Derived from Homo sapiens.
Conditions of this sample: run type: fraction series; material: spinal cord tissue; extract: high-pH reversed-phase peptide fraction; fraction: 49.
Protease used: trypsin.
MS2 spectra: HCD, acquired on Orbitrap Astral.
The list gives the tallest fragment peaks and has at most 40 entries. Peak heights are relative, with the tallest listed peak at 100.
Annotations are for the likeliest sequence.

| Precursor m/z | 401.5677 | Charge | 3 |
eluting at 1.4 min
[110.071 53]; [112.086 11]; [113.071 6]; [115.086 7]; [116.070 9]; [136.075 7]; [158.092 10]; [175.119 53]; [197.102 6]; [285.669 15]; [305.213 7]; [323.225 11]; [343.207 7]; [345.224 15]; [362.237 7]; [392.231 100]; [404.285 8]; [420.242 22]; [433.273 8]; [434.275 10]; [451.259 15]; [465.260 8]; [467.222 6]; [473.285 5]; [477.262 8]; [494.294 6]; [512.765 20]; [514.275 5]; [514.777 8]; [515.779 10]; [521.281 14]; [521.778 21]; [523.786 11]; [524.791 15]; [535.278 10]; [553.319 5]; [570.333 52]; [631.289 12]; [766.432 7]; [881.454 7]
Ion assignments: [(175.119, "y1+ +R"), (345.224, "y3+ +AV"), (473.285, "y4+ +Q"), (570.333, "y5+ +P"), (285.669, "y5++"), (392.231, "y7++ +GR"), (420.242, "b1+ +[+304.2071]-D"), (477.262, "b2+ +G"), (465.260, "b6++"), (158.092, "y1-NH3+"), (553.319, "y5-NH3+"), (766.432, "y7-NH3+"), (112.086, "imm(R-NH3)"), (305.213, "intact tag")]
Sequence: [+304.2071]-DGRPQAVR
Certainty: firm, 99%
Not ruled out: none
Formula: C44[13C]7H88N16[15N]2O15 | Precursor error: -3.3 ppm | Explained intensity: 52% | Bonds covered: 7 of 7 | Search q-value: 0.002 | Species: Homo sapiens | Precursor neutral mass: 1201.681 Da | Order taken from the database: none